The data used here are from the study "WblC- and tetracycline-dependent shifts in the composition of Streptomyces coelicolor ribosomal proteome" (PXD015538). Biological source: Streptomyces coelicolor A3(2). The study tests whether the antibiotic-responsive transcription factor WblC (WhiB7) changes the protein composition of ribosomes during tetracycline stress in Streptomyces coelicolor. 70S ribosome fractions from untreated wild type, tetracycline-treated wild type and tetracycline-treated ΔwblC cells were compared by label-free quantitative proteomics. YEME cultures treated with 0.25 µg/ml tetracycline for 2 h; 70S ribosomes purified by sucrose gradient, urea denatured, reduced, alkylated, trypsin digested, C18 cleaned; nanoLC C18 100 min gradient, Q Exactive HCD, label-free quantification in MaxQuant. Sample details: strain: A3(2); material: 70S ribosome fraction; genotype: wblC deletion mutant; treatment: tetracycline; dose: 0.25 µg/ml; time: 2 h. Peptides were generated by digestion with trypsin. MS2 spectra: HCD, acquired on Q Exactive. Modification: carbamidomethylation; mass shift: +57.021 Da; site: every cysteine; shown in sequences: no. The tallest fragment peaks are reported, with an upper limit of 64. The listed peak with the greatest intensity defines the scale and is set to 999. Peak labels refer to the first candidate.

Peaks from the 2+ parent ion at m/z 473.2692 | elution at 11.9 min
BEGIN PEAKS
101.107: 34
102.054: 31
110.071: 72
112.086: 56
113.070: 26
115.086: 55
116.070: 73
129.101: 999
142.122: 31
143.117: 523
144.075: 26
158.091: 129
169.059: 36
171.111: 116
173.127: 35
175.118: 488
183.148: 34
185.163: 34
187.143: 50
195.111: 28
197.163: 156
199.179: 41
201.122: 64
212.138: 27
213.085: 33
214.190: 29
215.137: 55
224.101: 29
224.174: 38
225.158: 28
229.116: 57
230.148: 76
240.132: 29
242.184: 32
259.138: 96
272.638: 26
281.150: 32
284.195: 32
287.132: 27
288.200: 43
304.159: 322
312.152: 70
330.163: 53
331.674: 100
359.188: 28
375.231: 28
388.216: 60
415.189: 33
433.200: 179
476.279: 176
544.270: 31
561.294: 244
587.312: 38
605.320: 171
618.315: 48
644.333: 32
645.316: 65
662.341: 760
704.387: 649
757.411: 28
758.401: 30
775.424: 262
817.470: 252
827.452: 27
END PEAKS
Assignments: 101.11 immonium K; 102.05 immonium E; 112.09 immonium R-NH3; 143.12 a2; 158.09 y1-NH3; 171.11 b2; 175.12 y1; 187.14 internal IT-CO; 212.14 internal TK-H2O; 215.14 internal IT; 230.15 internal TK; 272.64 y4-NH3(2+); 281.15 y4(2+); 284.20 b3; 287.13 y2-NH3; 304.16 y2; 331.67 y5(2+); 359.19 internal TKE; 388.22 y6(2+); 415.19 y3-H2O; 433.20 y3; 544.27 y4-NH3; 561.29 y4; 644.33 y5-H2O; 645.32 y5-NH3; 662.34 y5; 757.41 y6-H2O; 758.40 y6-NH3; 775.42 y6
Best candidate: GLITKEER
Chance of being right: 0.99
Modifications: none
Theoretical neutral mass: 944.5291 Da
Bonds covered: 6 of 7
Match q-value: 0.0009
Organism: Streptomyces coelicolor
Order taken from the database: G1-L2
Likely interfering peptide: KIVETVTR [z=2] - 242.18 b2; 375.23 y3; 476.28 y4; 605.32 y5; 704.39 y6; 817.47 y7